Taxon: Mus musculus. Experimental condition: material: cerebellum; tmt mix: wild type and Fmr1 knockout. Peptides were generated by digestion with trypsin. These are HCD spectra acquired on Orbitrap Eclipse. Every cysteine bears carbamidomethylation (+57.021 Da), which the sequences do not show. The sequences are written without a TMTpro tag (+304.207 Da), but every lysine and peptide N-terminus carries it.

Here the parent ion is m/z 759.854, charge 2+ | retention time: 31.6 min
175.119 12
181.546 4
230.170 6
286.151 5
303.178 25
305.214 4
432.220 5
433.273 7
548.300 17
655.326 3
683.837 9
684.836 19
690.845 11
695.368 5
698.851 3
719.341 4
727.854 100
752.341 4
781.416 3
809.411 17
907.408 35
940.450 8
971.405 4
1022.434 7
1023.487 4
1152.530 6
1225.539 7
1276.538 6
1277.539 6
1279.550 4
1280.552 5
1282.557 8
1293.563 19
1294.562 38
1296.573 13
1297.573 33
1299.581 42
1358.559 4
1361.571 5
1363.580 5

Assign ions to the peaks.
175.119: y1
286.151: y2-NH3
303.178: y2
305.214: intact tag
432.220: y3
433.273: b1
548.300: b2
695.368: b3
727.854: precursor-CH4SO++
781.416: a4
809.411: b4
907.408: y7-CH4SO
940.450: b5
971.405: y7
1022.434: y8-CH4SO
1023.487: b6-CH4SO
1152.530: b7-CH4SO

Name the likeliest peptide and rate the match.
QDFNMM[Oxidation]EQR
Estimated probability: 90%
Not ruled out: QDFNM[Oxidation]MEQR, probability 5%